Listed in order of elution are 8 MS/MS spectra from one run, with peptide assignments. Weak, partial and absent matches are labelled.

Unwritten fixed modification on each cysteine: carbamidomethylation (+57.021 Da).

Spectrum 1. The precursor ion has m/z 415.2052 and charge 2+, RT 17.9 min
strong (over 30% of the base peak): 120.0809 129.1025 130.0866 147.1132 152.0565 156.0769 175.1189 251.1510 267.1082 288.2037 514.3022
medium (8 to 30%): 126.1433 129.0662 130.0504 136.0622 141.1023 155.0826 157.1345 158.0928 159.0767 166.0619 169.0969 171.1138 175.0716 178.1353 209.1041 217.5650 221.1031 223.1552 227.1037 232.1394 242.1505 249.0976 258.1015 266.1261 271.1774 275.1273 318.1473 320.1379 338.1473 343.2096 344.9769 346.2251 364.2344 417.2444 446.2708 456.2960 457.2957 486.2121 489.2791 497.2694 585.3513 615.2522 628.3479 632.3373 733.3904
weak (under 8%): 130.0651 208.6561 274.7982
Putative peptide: none found

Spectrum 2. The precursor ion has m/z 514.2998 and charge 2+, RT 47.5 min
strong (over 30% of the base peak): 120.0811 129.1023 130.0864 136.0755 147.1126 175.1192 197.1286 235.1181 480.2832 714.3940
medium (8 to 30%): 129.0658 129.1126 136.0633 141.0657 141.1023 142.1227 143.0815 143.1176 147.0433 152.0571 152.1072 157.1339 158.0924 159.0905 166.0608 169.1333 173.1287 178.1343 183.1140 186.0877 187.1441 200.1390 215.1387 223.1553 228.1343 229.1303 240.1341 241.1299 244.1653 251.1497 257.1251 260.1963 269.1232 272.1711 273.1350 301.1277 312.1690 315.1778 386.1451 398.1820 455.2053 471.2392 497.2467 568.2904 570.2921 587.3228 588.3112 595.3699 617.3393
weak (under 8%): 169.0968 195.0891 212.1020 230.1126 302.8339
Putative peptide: LTVPHYGLK (good)
Elemental formula: C49H78N12O12
Error: -1.1 ppm
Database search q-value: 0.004
Order taken from the database: L1-T2, Y6-G7
Annotation:
- 129.1023: y1-H2O
- 130.0864: y1-NH3
- 136.0755: Imm-Y
- 147.1126: y1
- 187.1441: a2
- 197.1286: b2-H2O
- 215.1387: b2
- 260.1963: y2
- 398.1820: int(PHY)
- 455.2053: int(PHYG)
- 480.2832: y4
- 497.2467: int(VPHY)
- 568.2904: int(PHYGL)
- 617.3393: y5
- 714.3940: y6

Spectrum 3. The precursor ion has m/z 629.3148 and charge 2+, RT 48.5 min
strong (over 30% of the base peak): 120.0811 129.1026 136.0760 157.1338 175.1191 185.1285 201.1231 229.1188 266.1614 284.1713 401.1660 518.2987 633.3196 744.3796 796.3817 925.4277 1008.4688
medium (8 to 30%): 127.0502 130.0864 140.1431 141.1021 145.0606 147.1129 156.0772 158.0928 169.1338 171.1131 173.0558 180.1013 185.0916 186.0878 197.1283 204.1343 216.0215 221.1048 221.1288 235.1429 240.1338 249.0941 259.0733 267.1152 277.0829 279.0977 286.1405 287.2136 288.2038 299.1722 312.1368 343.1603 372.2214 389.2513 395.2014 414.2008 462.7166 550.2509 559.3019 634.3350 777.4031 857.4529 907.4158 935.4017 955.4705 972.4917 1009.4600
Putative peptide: no peptide assigned

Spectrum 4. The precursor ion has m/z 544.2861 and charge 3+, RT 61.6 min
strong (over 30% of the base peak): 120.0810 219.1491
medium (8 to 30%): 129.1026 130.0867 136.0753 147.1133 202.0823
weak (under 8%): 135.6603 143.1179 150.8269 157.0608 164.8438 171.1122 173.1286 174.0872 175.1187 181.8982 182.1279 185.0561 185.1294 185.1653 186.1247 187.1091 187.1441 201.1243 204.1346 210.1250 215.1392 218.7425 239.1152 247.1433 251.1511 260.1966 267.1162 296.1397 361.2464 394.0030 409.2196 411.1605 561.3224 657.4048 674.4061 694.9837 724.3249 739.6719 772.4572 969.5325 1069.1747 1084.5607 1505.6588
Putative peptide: unknown

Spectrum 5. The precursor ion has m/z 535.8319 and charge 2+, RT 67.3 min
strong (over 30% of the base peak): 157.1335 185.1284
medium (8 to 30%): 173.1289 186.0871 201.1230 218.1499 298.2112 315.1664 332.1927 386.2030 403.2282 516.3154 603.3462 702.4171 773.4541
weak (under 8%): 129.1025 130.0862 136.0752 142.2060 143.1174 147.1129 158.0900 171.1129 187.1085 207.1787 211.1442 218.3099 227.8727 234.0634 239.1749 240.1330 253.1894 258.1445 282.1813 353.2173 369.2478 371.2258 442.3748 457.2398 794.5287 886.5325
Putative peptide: ALLKAENLAK (tentative); or ALLAKENLAK (speculative)
The order of two neighbouring residues is in doubt.
Annotation for the leading candidate:
- 129.1025: y1-H2O
- 130.0862: y1-NH3
- 147.1129: y1
- 157.1335: a2
- 185.1284: b2
- 201.1230: y2-NH3
- 218.1499: y2
- 298.2112: b3
- 773.4541: y7
- 886.5325: y8

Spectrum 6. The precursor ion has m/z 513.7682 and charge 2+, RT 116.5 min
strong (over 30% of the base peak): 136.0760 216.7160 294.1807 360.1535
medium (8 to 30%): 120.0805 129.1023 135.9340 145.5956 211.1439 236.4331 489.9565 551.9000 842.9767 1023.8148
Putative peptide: KMTEKDFK (tentative)
Annotation:
- 120.0805: Imm-F
- 129.1023: y1-H2O
- 294.1807: y2

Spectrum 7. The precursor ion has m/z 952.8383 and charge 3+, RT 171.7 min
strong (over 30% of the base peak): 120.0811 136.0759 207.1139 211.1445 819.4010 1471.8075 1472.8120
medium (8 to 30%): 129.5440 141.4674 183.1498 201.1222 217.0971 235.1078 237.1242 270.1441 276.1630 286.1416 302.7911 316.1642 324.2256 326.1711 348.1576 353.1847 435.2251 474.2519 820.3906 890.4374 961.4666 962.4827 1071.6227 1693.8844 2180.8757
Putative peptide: FSVTTTYFDPLIGTEISQLLRPETK (tentative)
Annotation:
- 120.0811: Imm-F
- 136.0759: Imm-Y
- 183.1498: int(PL-CO)
- 201.1222: int(VT)
- 207.1139: a2
- 211.1445: int(PL)
- 217.0971: b2-H2O
- 235.1078: b2
- 316.1642: b3-H2O
- 324.2256: int(PLI)
- 326.1711: int(DPL)
- 435.2251: b4
- 474.2519: y4
- 1071.6227: y9
- 1471.8075: y13
- 1472.8120: y13 iso1

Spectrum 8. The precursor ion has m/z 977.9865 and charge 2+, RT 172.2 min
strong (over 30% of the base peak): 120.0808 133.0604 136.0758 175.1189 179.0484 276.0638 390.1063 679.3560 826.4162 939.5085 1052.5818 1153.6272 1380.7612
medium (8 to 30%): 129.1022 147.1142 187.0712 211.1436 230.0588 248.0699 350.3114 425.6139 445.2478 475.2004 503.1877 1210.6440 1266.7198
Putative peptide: no reliable match

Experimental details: The study covers Candida albicans and Proteus mirabilis HI4320. The sample: strain: HI4320; medium: KBM cell culture medium; treatment: none (unconditioned medium); time: 5 h. Proteins were proteolysed with trypsin. For these measurements the instrument was Q Exactive HF.